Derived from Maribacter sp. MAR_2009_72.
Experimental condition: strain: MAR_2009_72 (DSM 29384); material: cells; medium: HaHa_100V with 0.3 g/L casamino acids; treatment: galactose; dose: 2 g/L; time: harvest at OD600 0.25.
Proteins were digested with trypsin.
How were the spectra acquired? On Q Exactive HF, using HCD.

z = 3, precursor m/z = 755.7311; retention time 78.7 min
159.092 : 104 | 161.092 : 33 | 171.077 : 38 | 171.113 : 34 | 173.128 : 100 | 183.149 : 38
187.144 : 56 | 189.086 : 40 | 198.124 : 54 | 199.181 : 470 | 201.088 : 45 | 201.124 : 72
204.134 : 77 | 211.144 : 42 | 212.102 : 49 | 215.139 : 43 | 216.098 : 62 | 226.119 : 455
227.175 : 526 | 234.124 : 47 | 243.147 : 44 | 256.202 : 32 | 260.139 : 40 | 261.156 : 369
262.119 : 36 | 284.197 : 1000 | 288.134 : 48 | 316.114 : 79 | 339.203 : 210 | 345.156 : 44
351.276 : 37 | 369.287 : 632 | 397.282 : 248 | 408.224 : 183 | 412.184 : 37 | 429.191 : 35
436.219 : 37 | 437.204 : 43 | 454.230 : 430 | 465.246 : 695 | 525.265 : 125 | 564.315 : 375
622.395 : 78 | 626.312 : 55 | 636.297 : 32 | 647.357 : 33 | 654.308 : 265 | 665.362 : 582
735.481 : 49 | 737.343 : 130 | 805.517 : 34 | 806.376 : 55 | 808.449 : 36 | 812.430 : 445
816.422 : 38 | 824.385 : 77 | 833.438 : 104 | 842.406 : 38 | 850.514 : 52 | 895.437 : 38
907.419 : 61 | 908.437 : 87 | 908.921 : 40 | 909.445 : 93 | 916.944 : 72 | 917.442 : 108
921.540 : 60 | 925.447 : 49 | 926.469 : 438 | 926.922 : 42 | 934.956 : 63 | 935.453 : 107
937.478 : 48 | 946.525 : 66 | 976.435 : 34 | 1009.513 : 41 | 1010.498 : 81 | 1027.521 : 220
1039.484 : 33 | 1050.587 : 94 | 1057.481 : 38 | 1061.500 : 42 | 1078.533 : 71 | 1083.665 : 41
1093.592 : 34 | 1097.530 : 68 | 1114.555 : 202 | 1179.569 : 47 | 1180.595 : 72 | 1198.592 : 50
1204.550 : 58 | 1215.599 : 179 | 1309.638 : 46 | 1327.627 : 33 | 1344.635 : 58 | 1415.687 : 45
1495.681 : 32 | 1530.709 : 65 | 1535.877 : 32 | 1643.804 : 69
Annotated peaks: b3 (284.197); y5 (465.246); a4 (369.287); y7 (665.362); b2 (227.175); a2 (199.181); internal PQ (226.119); y8 (812.430); y9 (926.469); internal PQLD (454.230); y6 (564.315); y3 (261.156); internal PQLDAE (654.308); b4 (397.282); y10 (1027.521); internal IPQ (339.203); y11 (1114.555); y4 (408.224); y12 (1215.599); internal PQLDA (525.265); y18++ isotope (935.453); internal TV-CO (173.128); b10 (1050.587); y9-NH3 (909.445); y10-NH3 (1010.498); internal DAE (316.114); b6 (622.395); y2 (204.134); internal TV (201.124); y16 (1643.804); y11-NH3 (1097.530); y15 (1530.709); y18++ (934.956); internal TN (216.098); b9 (921.540); y13 (1344.635); internal PQ-CO (198.124); b7 (735.481); internal NF-CO (234.124); internal AE (201.088); y14 (1415.687); y3-H2O (243.147); internal IP (211.144); y10-H2O (1009.513); internal TS (189.086); internal IP-CO (183.149); internal TS-H2O (171.077); internal NF (262.119); internal LG (171.113); internal TS-CO (161.092); y7-H2O (647.357); y13-NH3 (1327.627); a3 (256.202)
Assignment: LLGIPQLDAETSTNFTVGFGGK
Assignment confidence: confident, 99%
Modified residues: none | Intensity explained: 80% | Residues whose order the peaks leave open: P5-Q6, G21-K22